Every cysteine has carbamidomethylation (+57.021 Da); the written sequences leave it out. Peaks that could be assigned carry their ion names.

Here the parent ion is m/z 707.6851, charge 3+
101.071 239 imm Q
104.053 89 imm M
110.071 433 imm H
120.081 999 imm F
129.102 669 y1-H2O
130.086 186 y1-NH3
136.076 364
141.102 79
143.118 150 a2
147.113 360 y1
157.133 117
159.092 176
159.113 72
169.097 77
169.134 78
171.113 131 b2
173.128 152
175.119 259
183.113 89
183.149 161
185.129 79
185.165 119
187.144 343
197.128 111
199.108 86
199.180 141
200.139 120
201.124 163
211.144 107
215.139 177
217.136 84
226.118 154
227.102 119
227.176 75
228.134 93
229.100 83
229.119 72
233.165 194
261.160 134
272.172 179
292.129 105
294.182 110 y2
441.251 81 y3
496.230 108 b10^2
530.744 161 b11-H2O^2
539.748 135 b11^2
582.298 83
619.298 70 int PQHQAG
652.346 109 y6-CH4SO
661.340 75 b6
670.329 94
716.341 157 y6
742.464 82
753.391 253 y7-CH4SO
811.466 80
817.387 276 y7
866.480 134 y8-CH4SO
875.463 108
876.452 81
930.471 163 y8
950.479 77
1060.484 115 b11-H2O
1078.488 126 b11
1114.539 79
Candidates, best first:
* IGPQHQAGSDSLLTGM[Oxidation]AFFK (confidence 99%)
Mods: oxidation on M16 | Elemental formula: C94H145N25O29S | Monoisotopic mass: 2120.0361 Da | Precursor error: -1.2 ppm | Share of listed intensity explained: 51% | Cleavages seen: 10 of 19 | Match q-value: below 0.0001 | Source protein: CCR4-NOT transcription complex subunit 7 (CNOT7, Q9UIV1) | Residues: 221-240 | Protein's organism: Homo sapiens | Order not fixed by the main ion series: I1-G2, P3-Q6, A7-D10, G15-A17

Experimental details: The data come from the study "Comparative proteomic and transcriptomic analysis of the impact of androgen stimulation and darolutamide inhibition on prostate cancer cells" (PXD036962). Species of origin: Homo sapiens. Experimental condition: strain: VCaP; material: prostate cancer cell line. Digestion: trypsin. Recorded with HCD fragmentation (instrument: Q Exactive Plus).